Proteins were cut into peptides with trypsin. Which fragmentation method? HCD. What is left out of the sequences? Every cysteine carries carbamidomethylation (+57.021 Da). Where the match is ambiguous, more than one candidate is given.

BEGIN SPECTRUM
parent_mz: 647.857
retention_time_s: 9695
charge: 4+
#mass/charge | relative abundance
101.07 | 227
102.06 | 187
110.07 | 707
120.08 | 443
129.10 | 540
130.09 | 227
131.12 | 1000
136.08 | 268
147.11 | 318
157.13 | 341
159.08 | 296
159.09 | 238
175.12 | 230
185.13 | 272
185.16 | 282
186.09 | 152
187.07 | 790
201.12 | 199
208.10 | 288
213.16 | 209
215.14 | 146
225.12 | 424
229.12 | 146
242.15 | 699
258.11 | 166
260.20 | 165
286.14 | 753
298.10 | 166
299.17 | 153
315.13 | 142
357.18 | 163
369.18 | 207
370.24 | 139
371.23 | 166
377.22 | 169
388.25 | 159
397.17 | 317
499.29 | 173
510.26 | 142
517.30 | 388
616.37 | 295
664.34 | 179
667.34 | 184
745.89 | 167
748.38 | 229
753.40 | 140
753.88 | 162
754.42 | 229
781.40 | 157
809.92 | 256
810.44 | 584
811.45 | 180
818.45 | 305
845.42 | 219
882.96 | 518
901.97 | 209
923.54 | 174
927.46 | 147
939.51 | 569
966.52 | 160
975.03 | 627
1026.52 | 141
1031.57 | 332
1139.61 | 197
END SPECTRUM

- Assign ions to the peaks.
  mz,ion
147.11,y1
260.20,y2
388.25,y3
517.30,y4
616.37,y5
377.22,y6++
810.44,y7
923.54,y8
818.45,y14++
882.96,y15++
939.51,y16++
975.03,y17++
1031.57,y18++
242.15,b2
299.17,b3
129.10,y1-H2O
130.09,y1-NH3
370.24,y3-H2O
371.23,y3-NH3
499.29,y4-H2O
966.52,y17-NH3++
225.12,b2-NH3
510.26,b5-NH3
157.13,internal LA-CO
159.08,internal GE-CO
185.13,internal LA
185.16,internal VL-CO
186.09,internal QG
187.07,internal GE
201.12,internal EV-CO
213.16,internal VL
229.12,internal EV
258.11,internal EQ
286.14,internal GEV
315.13,internal QGE
357.18,internal VEQ
101.07,imm. Q
102.06,imm. E
110.07,imm. H

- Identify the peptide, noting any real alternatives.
  LQGEVLALEEERAQVLGHVEQLK (confident, 99%)